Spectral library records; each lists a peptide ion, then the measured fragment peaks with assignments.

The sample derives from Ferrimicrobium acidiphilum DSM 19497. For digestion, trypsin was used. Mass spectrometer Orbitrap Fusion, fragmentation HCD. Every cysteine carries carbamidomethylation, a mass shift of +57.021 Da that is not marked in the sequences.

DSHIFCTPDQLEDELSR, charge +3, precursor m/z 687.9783
158.9836   7; 162.8791   5; 173.3811   11; 173.3992   79; 213.0875   18 int PD;
230.1131   6; 231.0976   22; 262.1506   9 y2+; 340.1276   21 b3+; 341.1454   18 int PDQ;
375.2356   7 y3+; 453.2098   15 b4+; 504.2807   14 y4+; 583.7789   9; 592.7722   17 y10-NH3++;
600.2788   22 b5+; 601.2879   35 y10++; 619.3086   46 y5+; 620.3041   9; 730.3359   9 y6-H2O+;
748.3496   100 y6+; 760.3104   20 b6+; 770.3505   9; 843.3472   24 b7-H2O+; 861.4081   47;
862.3966   22; 909.9157   11; 910.4372   10; 972.4633   17 y8-NH3+; 989.4941   17 y8+;
990.4803   8; 1073.4432   16 b9+; 1104.5195   13 y9+; 1201.5258   27; 1202.5547   24
Conf.: 99%

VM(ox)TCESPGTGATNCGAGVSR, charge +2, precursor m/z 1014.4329
166.0862   5; 170.5957   3; 173.3967   23; 247.1117   6 b2+; 262.1513   10 y2+;
333.0298   4; 348.1572   6 b3+; 359.7704   4; 371.3549   4; 381.4958   4;
417.5249   4; 418.2429   6 y4+; 508.9285   4; 538.1697   5; 546.2996   5 y6+;
559.6129   4; 563.2497   4; 637.2418   4 b5+; 647.3111   5; 652.8044   9 y14++;
695.2448   4; 706.2581   11 b6-H2O+; 724.2690   13 b6+; 820.3632   7 y8+; 891.3947   8 y18++;
891.8831   10; 921.4242   11 y9+; 982.4322   11 parent-CH4SO++; 992.4607   5 y10+; 996.4165   5;
1005.4226   12 parent-H2O++; 1005.9275   18 parent-NH3++; 1049.4803   17 y11+; 1150.5371   5 y12+; 1207.5427   8 y13+;
1286.5747   6 y14-H2O+; 1304.6052   100 y14+; 1391.6376   29 y15+; 1520.6865   8 y16+; 1610.5911   5;
1630.4139   5; 1680.7019   6 y17+; 1719.7634   4; 1781.7432   12 y18+
Conf.: 99%